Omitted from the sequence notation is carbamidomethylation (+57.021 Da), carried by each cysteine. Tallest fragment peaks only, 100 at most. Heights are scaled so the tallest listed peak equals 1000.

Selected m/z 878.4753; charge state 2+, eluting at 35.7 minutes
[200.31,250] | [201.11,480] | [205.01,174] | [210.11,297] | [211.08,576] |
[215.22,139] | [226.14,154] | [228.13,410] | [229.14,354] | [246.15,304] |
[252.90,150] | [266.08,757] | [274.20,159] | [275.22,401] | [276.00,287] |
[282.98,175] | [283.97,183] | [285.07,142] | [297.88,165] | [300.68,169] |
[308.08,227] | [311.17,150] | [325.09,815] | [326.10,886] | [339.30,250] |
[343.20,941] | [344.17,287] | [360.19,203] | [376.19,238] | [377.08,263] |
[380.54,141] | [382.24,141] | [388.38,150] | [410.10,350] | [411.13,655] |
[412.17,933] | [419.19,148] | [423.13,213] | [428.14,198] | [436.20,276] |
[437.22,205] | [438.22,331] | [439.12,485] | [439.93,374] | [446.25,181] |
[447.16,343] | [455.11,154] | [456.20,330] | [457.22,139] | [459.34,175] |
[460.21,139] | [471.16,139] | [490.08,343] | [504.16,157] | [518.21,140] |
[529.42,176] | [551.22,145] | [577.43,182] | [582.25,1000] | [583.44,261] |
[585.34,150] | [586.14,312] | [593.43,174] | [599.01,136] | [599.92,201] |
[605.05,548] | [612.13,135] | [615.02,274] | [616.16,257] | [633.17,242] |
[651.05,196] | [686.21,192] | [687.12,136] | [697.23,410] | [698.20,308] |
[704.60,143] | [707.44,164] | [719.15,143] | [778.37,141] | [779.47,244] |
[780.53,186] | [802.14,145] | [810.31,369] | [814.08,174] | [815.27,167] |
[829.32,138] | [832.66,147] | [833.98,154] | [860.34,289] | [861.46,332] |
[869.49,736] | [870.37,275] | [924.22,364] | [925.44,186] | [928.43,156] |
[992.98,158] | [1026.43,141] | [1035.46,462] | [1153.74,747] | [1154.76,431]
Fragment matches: 582.25 [y5], 343.20 [b3], 412.17 [y3], 326.10 [b3-NH3], 325.09 [b3-H2O], 1153.74 [y10], 869.49 [prec-H2O++], 211.08 [b2-NH3], 439.12 [b4-NH3], 1154.76 [y10 M+1], 228.13 [b2], 697.23 [y6], 275.22 [y2], 810.31 [y7], 924.22 [y8], 438.22 [b4-H2O], 456.20 [b4], 586.14 [b5-NH3], 210.11 [b2-H2O], 583.44 [y5 M+1], 428.14 [a4], 686.21 [b6-H2O], 577.43 [y10++], 707.44 [y12++], 928.43 [b8-H2O], 585.34 [b5-H2O], 457.22 [b4 M+1]
Plausible peptides:
1. QVDIFTQNIDGLHKK (confidence 99%)
Modifications: none
Elemental formula: C78H126N22O24
Precursor error: +2.6 ppm
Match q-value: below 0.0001
Protein match: NAD-dependent protein deacetylase (cobB, O07595)
Residues: 94-108
Protein's organism: Bacillus subtilis
Neutral mass: 1754.936 Da

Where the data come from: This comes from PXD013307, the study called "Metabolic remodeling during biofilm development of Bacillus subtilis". The sample was obtained from Bacillus subtilis subsp. subtilis NCIB 3610 = ATCC 6051 = DSM 10. Proteins were proteolysed with trypsin. The peptide ions were fragmented by HCD. Fragment tolerance: 0.5 m/z.